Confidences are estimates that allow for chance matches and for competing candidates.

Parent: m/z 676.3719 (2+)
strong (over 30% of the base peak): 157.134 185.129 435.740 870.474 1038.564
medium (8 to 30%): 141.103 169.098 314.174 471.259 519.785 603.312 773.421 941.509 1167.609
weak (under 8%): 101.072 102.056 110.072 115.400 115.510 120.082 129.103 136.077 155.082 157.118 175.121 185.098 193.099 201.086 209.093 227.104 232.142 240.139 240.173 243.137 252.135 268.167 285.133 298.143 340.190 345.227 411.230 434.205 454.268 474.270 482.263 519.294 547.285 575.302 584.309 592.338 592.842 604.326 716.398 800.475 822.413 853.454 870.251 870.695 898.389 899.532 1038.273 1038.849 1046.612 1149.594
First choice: AIEPAPGLEELGR
Posterior probability: 0.99
Mods: none | Precursor error: +11.0 ppm | Intensity explained: 90% | Cleavages seen: 11 of 12 | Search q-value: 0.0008 | Observed mass: 1350.729 Da | Termini: one end was not made by the enzyme | Residues whose order the peaks leave open: A1-I2
Peak labels: 102.056 imm. E, 141.103 internal PA-CO, 155.082 internal PG, 157.134 a2+, 169.098 internal PA, 175.121 y1+, 185.129 b2+, 209.093 internal EP-H2O, 227.104 internal EP, 232.142 y2+, 243.137 internal IE, 268.167 internal PGL, 298.143 internal EPA, 314.174 b3+, 340.190 internal IEP, 345.227 y3+, 411.230 b4+, 435.740 y8++, 454.268 a5+, 471.259 y9++, 474.270 y4+, 482.263 b5+, 519.785 y10++, 575.302 y11-H2O++, 584.309 y11++, 603.312 y5+, 716.398 y6+, 773.421 y7+, 853.454 y8-NH3+, 870.474 y8+, 941.509 y9+, 1038.564 y10+, 1149.594 y11-H2O+, 1167.609 y11+

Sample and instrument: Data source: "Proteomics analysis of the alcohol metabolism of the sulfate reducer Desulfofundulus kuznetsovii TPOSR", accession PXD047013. In terms of species, the sample is from Desulfofundulus sp. TPOSR. Sample details: strain: TPOSR (DSM 110707); genome: GCF_011393055.1; material: cells; treatment: methanol (20 mM) as electron donor; time: mid-exponential phase. Proteins were subjected to digestion with trypsin. The peptide ions were fragmented by HCD; the mass spectrometer was Orbitrap Exploris 480.